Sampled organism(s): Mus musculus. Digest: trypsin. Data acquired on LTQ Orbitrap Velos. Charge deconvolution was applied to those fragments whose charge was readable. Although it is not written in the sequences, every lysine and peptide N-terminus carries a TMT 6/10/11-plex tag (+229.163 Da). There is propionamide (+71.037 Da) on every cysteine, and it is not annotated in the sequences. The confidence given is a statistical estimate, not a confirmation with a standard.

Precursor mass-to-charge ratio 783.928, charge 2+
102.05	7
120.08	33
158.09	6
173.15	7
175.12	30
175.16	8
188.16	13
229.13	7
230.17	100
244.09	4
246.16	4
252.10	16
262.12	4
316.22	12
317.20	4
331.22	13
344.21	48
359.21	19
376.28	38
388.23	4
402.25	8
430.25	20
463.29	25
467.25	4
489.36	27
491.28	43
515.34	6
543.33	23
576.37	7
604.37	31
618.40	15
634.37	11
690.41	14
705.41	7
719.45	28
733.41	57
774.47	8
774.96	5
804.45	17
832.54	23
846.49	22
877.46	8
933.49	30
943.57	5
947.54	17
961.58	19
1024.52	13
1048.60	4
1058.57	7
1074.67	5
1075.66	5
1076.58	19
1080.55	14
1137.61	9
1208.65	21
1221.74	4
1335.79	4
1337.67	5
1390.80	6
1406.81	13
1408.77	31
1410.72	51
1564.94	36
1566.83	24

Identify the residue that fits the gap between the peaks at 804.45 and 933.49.
The difference is 129.04, which corresponds to glutamate (E), residue mass 129.04.

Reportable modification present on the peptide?
The answer is no.

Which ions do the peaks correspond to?
175.12: y1
246.16: y2
317.20: y3
388.23: y4
634.37: y6
877.46: y8
1024.52: y9
1137.61: y10
1208.65: y11
359.21: b1
430.25: b2
543.33: b3
690.41: b4
804.45: b5
933.49: b6
1080.55: b7
158.09: y1-17
229.13: y2-17
331.22: a1
402.25: a2
515.34: a3
102.05: immonium E
120.08: immonium F
230.17: cleaved tag

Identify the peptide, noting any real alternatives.
EALFNEFVAAAR, 99%

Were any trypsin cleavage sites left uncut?
No.